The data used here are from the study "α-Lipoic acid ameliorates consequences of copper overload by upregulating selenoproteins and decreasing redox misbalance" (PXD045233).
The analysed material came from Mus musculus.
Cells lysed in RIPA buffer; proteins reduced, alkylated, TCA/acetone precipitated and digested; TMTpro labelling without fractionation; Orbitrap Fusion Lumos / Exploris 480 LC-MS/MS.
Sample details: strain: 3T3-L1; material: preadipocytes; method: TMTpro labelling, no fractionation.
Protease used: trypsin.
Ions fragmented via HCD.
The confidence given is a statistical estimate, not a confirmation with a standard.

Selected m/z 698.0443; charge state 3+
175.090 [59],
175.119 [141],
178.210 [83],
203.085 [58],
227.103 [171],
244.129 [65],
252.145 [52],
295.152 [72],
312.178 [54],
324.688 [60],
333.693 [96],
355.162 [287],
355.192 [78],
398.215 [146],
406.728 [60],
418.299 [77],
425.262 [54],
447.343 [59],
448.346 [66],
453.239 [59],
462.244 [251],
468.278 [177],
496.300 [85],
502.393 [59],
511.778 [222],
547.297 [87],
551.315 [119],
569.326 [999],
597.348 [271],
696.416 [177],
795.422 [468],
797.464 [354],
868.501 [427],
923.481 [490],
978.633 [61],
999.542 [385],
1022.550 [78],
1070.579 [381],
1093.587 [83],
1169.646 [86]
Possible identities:
1. (tmtpro)-YTPEQVAMATVTALHR (99%)
Chemical formula: C86[13C]7H151N23[15N]2O27S
Mass error: +0.2 ppm
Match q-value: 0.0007
From protein: Fructose-bisphosphate aldolase B (Aldob, Q91Y97)
Position in protein: 244-259
Neutral mass: 2091.111 Da
Residues whose order the peaks leave open: P3-E4
What each peak is: 569.33 -> b2; 923.48 -> b5; 795.42 -> b4; 868.50 -> y8; 999.54 -> y9; 1070.58 -> y10; 797.46 -> y7; 355.16 -> PEQ internal; 597.35 -> y5; 468.28 -> b1; 696.42 -> y6; 227.10 -> PE internal; 175.12 -> y1; 551.32 -> b2-H2O; 1169.65 -> y11; 496.30 -> y4; 1093.59 -> b7; 1022.55 -> b6; 295.15 -> y2-NH3; 175.09 -> AM-CO internal; 203.09 -> AM internal; 425.26 -> y3; 312.18 -> y2